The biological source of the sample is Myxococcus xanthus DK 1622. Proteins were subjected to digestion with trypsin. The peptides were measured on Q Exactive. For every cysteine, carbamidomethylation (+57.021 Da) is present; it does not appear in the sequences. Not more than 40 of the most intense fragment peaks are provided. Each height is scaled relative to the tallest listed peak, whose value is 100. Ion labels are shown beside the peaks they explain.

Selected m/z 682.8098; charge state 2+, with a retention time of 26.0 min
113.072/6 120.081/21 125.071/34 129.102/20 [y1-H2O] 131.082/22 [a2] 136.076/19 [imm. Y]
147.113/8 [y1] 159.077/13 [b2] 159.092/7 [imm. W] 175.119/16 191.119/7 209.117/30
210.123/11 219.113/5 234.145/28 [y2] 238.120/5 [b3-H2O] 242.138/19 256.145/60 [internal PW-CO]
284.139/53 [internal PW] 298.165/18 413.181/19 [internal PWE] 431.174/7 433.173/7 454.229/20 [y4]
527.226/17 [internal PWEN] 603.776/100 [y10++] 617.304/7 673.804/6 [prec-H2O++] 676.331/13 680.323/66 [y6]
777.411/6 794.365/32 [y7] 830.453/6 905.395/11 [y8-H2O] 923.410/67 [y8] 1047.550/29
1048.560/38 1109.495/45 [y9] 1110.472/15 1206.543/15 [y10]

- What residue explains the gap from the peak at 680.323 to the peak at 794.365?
  Here the gap is 114.042, a match for asparagine (N) with its residue mass of 114.043.

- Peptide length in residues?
  Number of residues: 12.

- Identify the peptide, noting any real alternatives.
  GTPWENPEGYSK
Probability correct: 99%